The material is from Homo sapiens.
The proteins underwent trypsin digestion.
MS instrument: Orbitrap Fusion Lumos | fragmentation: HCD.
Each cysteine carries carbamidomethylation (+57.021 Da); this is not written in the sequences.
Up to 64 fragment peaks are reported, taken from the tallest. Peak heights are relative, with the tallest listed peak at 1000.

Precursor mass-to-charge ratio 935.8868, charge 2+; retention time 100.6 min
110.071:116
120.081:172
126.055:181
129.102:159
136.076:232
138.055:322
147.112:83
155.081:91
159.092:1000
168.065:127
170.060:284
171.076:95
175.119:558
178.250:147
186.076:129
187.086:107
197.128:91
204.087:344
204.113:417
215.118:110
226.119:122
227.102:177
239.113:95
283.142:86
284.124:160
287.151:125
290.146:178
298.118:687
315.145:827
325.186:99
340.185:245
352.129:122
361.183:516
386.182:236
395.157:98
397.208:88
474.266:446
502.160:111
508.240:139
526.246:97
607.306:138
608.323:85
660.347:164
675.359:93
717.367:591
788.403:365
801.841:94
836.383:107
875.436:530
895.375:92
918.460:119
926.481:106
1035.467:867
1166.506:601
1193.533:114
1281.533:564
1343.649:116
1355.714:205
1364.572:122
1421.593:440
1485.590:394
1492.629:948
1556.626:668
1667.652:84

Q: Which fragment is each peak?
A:
159.092	imm. W
175.119	y1
287.151	a2
290.146	y2
298.118	b2-NH3
315.145	b2
361.183	y3
386.182	b3
474.266	y4
660.347	y5
717.367	y6
788.403	y7
875.436	y8
1035.467	y9
1166.506	y10
1281.533	y11
1364.572	y12-CH4SO
1421.593	y13-CH4SO
1485.590	y13
1492.629	y14-CH4SO
1556.626	y14
1667.652	y15-NH3

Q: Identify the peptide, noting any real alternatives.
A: WQAGM[Oxidation]DMCSAGWLADR, probability 0.99

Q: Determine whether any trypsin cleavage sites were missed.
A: None present.